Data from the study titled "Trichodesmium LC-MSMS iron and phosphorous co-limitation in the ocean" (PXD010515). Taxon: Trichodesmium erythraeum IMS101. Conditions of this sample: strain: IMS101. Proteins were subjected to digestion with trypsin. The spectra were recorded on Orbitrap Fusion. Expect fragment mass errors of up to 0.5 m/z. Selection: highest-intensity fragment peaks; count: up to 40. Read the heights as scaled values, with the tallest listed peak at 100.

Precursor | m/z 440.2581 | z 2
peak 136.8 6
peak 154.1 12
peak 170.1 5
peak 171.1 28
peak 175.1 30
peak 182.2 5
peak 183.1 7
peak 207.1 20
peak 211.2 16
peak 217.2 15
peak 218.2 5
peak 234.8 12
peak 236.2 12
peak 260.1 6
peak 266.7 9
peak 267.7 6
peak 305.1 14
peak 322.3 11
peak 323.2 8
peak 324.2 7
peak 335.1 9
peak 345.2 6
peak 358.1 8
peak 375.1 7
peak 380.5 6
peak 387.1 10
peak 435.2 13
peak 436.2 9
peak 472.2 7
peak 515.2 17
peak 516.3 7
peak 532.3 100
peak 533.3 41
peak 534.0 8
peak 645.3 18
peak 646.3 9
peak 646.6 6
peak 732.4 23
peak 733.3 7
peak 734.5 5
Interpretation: FSLPLFR [0.99]
Precursor mass error: +0.3 ppm | Explained intensity: 61%
Matched peaks: y4 = 532.3, y4 iso1 = 533.3, y1 = 175.1, y6 = 732.4, a2 = 207.1, y5 = 645.3, y4-NH3 = 515.2, b2-H2O = 217.2, y2-NH3 = 305.1, y3 = 435.2, y2 = 322.3, y4(2+) = 266.7, y5 iso1 = 646.3, y4-NH3 iso1 = 516.3, y6 iso1 = 733.3